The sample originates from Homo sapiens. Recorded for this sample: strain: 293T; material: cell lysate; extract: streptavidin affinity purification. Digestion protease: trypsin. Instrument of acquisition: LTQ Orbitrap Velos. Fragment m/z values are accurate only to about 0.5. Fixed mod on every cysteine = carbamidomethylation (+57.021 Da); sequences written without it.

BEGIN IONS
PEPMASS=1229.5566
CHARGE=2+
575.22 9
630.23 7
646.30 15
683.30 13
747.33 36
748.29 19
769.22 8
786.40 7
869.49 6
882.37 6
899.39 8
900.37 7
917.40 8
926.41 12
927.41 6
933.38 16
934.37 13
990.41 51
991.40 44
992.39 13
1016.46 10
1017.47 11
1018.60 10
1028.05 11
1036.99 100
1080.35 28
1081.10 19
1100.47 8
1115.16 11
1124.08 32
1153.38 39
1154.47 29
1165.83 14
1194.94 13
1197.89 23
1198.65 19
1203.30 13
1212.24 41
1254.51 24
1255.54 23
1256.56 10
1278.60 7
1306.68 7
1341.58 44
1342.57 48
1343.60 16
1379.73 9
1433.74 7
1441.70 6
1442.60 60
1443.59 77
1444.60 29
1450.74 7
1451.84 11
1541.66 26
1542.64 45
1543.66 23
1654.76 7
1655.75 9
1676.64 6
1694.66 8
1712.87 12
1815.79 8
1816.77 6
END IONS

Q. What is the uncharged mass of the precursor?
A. 2457.099 Da, the result of (m/z minus 1.00728) times 2.

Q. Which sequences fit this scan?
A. LVSSPCCIVTSTYGWTANM[Oxidation]ER[Label:13C(6)15N(4)] 99%

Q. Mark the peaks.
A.
575.22: y(4)
646.30: y(5)
747.33: y(6)
933.38: y(7)
990.41: y(8)
1153.38: y(9)
1254.51: y(10)
1341.58: y(11)
1442.60: y(12)
1541.66: y(13)
1654.76: y(14)
917.40: b(8)
1016.46: b(9)
786.40: b(7)-H2O
899.39: b(8)-H2O
1100.47: b(10)-NH3
1450.74: b(13)-H2O
1694.66: b(15)-NH3
748.29: y(6) isotope
1154.47: y(9) isotope
1255.54: y(10) isotope

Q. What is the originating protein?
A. Heat shock protein HSP 90-beta (HSP90AB1, P08238), residues 584 to 604.

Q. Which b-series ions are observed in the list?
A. b8 and b9.